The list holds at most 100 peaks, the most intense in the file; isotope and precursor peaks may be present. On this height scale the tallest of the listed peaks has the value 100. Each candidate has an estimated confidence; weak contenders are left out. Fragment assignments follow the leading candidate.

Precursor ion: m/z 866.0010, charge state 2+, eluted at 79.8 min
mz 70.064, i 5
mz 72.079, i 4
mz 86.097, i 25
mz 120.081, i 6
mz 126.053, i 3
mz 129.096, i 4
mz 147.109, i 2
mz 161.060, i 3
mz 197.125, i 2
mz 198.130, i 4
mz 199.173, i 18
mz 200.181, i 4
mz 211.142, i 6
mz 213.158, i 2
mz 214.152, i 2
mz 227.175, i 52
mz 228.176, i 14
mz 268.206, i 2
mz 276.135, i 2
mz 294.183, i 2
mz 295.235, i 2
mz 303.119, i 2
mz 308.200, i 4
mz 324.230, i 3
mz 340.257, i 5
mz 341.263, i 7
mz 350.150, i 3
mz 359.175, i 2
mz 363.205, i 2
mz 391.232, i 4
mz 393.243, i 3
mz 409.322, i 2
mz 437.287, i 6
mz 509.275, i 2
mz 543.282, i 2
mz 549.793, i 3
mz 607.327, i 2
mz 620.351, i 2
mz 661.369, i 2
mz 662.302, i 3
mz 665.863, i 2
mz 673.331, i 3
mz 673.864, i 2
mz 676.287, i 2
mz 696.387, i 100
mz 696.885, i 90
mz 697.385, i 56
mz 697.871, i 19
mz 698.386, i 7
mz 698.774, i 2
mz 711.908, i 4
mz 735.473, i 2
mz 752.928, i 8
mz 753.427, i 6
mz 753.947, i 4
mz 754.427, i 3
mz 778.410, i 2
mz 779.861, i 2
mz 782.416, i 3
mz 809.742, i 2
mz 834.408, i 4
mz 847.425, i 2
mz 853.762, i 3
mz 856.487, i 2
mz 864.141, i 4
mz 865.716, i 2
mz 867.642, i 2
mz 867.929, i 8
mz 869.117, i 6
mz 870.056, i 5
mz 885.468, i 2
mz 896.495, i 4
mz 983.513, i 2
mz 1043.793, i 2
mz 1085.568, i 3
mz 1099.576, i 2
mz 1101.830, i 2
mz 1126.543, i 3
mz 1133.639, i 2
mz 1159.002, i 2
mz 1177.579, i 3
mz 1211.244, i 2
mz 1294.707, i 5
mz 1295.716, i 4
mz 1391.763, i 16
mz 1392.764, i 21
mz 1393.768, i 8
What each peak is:
70.06 → immonium P
72.08 → immonium V
86.10 → immonium L/I
120.08 → immonium F
227.18 → b2
228.18 → b2 13C
294.18 → y2
308.20 → int(IPP)
324.23 → int(IIP)
340.26 → b3
393.24 → y3
696.39 → y12(2+)
696.89 → y12(2+) 13C
697.39 → y12(2+) 13C2
752.93 → y13(2+)
753.43 → y13(2+) 13C
896.50 → y7
983.51 → y8
1294.71 → y11
1295.72 → y11 13C
1391.76 → y12
1392.76 → y12 13C
1393.77 → y12 13C2
Proposed peptide: IIIPPLTSEFLNVFK (confidence 99%)
Molecular formula: C85H135N17O21; Monoisotopic mass: 1730.0018 Da; Precursor mass error: -8.3 ppm; Matched intensity: 67%; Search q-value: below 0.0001; Observed mass: 1729.987 Da; Residues the ladder does not order: P5-T7, E9-N12, F14-K15

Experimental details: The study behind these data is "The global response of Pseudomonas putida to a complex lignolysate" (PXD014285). Sample: Pseudomonas putida KT2440. Sample conditions: strain: KT2440; material: cell pellet; time: 10 hours. The proteins were cleaved with trypsin. Acquired on 6550 iFunnel Q-TOF LC/MS.